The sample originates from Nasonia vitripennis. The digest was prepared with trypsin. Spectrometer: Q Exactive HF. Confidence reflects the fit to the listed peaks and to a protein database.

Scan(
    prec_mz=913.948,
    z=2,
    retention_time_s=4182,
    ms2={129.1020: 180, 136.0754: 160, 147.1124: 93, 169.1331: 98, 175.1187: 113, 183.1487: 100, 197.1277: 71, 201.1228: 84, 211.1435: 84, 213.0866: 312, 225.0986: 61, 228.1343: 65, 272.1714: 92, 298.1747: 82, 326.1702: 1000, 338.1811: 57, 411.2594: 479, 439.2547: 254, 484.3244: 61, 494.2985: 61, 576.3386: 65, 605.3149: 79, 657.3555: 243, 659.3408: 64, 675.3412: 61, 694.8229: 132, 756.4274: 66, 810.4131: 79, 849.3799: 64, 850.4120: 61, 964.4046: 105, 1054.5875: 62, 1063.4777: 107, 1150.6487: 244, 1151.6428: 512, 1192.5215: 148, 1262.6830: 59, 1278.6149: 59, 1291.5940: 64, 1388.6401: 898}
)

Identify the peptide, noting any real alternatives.
1. LPDIPVEVDEDEETVK [0.99]

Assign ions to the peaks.
  129.1020 y1-H2O
  147.1124 y1
  169.1331 internal PV-CO
  183.1487 a2
  197.1277 internal PV
  201.1228 internal TV
  211.1435 b2
  213.0866 internal PD
  298.1747 a3
  326.1702 b3
  411.2594 a4
  439.2547 b4
  605.3149 y5
  694.8229 y12++
  849.3799 y7
  964.4046 y8
  1063.4777 y9
  1192.5215 y10
  1291.5940 y11
  1388.6401 y12

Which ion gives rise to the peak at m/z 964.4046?
Ion y8 is the peak at m/z 964.4046: the last 8 residues (DEDEETVK), charge 1+.

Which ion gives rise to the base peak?
The peak at m/z 326.1702 is the ion b3, which here means the first 3 residues (LPD), charge 1+.

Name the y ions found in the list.
y1, y5, y7, y8, y9, y10, y11 and y12.